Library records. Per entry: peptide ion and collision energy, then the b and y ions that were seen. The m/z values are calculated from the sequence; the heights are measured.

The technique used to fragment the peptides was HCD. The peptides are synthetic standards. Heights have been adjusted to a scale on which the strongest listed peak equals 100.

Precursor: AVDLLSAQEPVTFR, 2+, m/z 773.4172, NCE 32
171.113 12 b2
175.119 6 y1
286.140 64 b3
322.187 4 y2
399.224 20 b4
423.235 6 y3
512.308 3 b5
522.303 1 y4
599.340 2 b6
619.356 41 y5
748.399 17 y6
876.457 28 y7
947.495 31 y8
1034.526 100 y9
1147.611 35 y10
1260.695 3 y11
1375.722 8 y12

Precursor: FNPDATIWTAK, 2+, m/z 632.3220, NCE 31
147.113 6 y1
218.150 7 y2
262.119 42 b2
319.198 12 y3
359.171 1 b3
501.766 99 y9++
505.277 32 y4
558.788 2 y10++
618.361 14 y5
719.409 20 y6
790.446 35 y7
905.473 34 y8
1002.525 100 y9
1116.568 1 y10

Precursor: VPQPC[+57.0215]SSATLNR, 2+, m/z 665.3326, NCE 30
175.119 8 y1
197.128 8 b2
289.162 2 y2
325.187 13 b3
454.716 2 y8++
503.243 33 y9++
567.272 6 y10++
574.331 5 y5
615.798 33 y11++
661.363 5 y6
748.395 7 y7
908.425 7 y8
1005.478 100 y9
1133.537 14 y10
1230.590 2 y11

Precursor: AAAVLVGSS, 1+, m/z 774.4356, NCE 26
214.119 4 b3
250.103 2 y3
313.187 30 b4
349.172 6 y4
426.271 100 b5
462.256 25 y5
525.340 95 b6
561.324 6 y6
582.361 28 b7
632.361 2 y7
669.393 24 b8

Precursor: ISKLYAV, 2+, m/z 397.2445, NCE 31
118.086 76 y1
189.123 37 y2
201.123 15 b2
329.218 67 b3
352.187 11 y3
442.302 16 b4
465.271 15 y4
593.366 29 y5
605.366 7 b5
676.403 9 b6
680.398 100 y6

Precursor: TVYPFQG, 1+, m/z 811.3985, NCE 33
201.123 28 b2
204.098 66 y2
351.166 28 y3
364.187 6 b3
448.219 100 y4
461.239 3 b4
611.282 33 y5

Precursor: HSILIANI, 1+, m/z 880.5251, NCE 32
225.098 74 b2
246.145 2 y2
317.182 3 y3
338.182 72 b3
451.266 100 b4
564.350 37 b5
635.388 21 b6
749.430 11 b7

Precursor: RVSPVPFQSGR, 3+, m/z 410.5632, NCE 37
172.108 2 b3++
175.119 13 y1
232.140 3 y2
256.177 9 b2
319.172 13 y3
343.209 100 b3
346.180 3 y6++
440.262 6 b4
447.231 27 y4
539.330 34 b5
594.299 35 y5
691.352 47 y6

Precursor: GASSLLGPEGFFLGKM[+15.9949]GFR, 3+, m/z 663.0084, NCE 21
129.066 3 b2
216.098 3 b3
303.130 2 b4
416.214 12 b5
529.298 12 b6
586.320 3 b7
588.305 1 y10++
701.353 24 y12++
729.864 100 y13++
786.406 61 y14++
842.948 8 y15++
886.464 5 y16++
929.980 5 y17++

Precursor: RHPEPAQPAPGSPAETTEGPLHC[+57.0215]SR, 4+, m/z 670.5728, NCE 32
175.119 2 y1
260.635 2 b4++
262.151 2 y2
280.124 2 y4++
294.167 9 b2
309.161 12 b5++
344.680 12 b6++
385.192 2 y6++
408.709 49 b7++
409.207 22 b12+++
413.703 4 y7++
422.182 7 y3
457.236 16 b8++
465.237 1 b14+++
485.561 2 y13+++
492.754 9 b9++
514.572 1 y14+++
520.263 31 b4
559.241 7 y4
565.930 20 y16+++
579.272 3 y10++
643.793 3 y11++
679.312 3 y12++
688.353 28 b6
727.838 27 y13++
769.377 6 y6
771.354 8 y14++
799.865 8 y15++
816.411 51 b7
826.399 18 y7
848.391 100 y16++
883.910 6 y17++
932.436 18 y18++
955.441 6 y8
984.501 7 b9
1056.489 7 y9
1157.537 8 y10
1286.579 2 y11
1357.616 2 y12
1454.669 5 y13

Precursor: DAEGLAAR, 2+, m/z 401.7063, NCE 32
175.119 29 y1
187.071 45 b2
215.642 2 y4++
246.156 18 y2
316.114 3 b3
317.193 39 y3
373.135 3 b4
430.277 14 y4
487.299 100 y5
616.341 53 y6

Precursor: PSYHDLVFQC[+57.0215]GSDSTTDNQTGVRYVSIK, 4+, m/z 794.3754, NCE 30
147.113 25 y1
185.092 4 b2
260.197 11 y2
300.624 6 b5++
347.229 21 y3
357.166 26 b6++
406.701 19 b7++
480.235 12 b8++
485.214 4 b4
544.264 22 b9++
600.241 34 b5
632.854 14 y11++
690.367 12 y12++
696.660 5 y19+++
713.325 54 b6
740.891 29 y13++
788.369 14 y21+++
791.415 30 y14++
797.336 3 b14++
812.394 100 b7
821.392 4 y22+++
834.931 51 y15++
892.445 46 y16++
921.552 5 y8
935.961 32 y17++
959.462 36 b8
964.471 75 y18++
1026.480 4 y27+++
1044.487 57 y19++
1087.521 19 b9
1264.701 11 y11

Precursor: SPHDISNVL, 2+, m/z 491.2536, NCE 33
132.102 70 y1
185.092 4 b2
231.170 17 y2
275.635 2 b5++
319.151 5 b6++
322.151 12 b3
376.172 5 b7++
425.706 2 b8++
437.178 40 b4
550.262 54 b5
637.294 23 b6
751.337 100 b7
850.405 21 b8

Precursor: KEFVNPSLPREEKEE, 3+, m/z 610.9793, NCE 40
148.060 84 y1
258.145 48 b2
405.213 40 b3
458.722 8 y7++
504.282 24 b4
515.264 8 y8++
558.780 4 y9++
607.307 56 y10++
618.325 24 b5
664.328 8 y11++
713.862 4 y12++
787.396 12 y13++
819.384 8 y6
916.437 100 y7
1029.521 28 y8
1116.553 36 y9
1213.606 96 y10
1297.690 8 b11
1327.649 20 y11